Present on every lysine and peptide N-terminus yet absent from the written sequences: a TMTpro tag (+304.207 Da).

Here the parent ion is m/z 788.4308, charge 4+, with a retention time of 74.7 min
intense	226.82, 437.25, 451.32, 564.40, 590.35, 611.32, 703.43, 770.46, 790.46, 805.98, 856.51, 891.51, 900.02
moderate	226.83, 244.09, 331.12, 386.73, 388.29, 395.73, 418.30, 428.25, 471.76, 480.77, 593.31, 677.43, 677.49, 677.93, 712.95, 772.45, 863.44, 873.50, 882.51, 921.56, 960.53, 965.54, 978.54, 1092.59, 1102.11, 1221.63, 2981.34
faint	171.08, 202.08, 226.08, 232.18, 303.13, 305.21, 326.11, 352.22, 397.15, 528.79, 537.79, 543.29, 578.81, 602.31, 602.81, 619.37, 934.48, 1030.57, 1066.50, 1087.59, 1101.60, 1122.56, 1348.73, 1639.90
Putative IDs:
1. IGDISTSNEMSTADAKEDLIK 99%
Modified residues: only the fixed ones | Error: -0.2 ppm | Bond coverage: 18 of 20 | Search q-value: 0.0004 | Residues the ladder does not order: G2-D3, E17-D18
Labelled peaks:
SN internal	202.08
NE-18 internal	226.08
NE internal	244.09
TSN internal	303.13
whole tag	305.21
SNE internal	331.12
b1	418.30
y1	451.32
y2	564.40
b3	590.35
DAK internal	619.37
y6^2	677.43
y3	677.49
y6^2 13C	677.93
b4	703.43
y7^2	712.95
y8^2	770.46
b5-18	772.45
b5	790.46
y9^2	805.98
y10^2	856.51
b6-18	873.50
b6	891.51
y11^2	900.02
y5	921.56
b7-18	960.53
y12^2	965.54
b7	978.54
b8	1092.59
b9	1221.63

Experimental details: Cleavage enzyme: trypsin. Instrument: Orbitrap Fusion Lumos.